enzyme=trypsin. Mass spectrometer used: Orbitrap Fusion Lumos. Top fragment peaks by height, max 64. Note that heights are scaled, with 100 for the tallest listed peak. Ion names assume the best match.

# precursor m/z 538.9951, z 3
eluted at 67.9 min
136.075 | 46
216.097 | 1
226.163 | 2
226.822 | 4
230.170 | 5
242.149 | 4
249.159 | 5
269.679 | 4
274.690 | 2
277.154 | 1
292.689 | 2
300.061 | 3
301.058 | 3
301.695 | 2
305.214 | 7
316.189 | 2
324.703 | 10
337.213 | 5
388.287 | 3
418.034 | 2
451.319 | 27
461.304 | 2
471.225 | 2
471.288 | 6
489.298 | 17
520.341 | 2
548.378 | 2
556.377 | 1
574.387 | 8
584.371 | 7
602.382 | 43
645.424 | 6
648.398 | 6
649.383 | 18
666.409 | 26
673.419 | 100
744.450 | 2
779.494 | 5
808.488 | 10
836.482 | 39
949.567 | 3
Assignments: 673.42: b4; 136.08: Imm-Y; 602.38: b3; 836.48: b5; 451.32: y1; 666.41: y3; 649.38: y3-17; 489.30: b2; 324.70: y3-18(2+); 808.49: a5; 574.39: a3; 305.21: tag ion; 584.37: b3-18; 645.42: a4; 648.40: y3-18; 471.29: b2-18; 249.16: internal YL-28; 779.49: y4; 269.68: y2(2+); 242.15: internal LQ; 949.57: b6; 520.34: y2-18; 461.30: a2; 226.16: y1(2+); 277.15: internal YL; 216.10: internal QS
Proposed peptide: (+304.21)-PSLAYLQSK(+304.21)
Confidence in the match: leaning, 70%
Next best: (+304.21)-PSIAYLQSK(+304.21), doubtful, 25%
Neutral mass: 1613.963 Da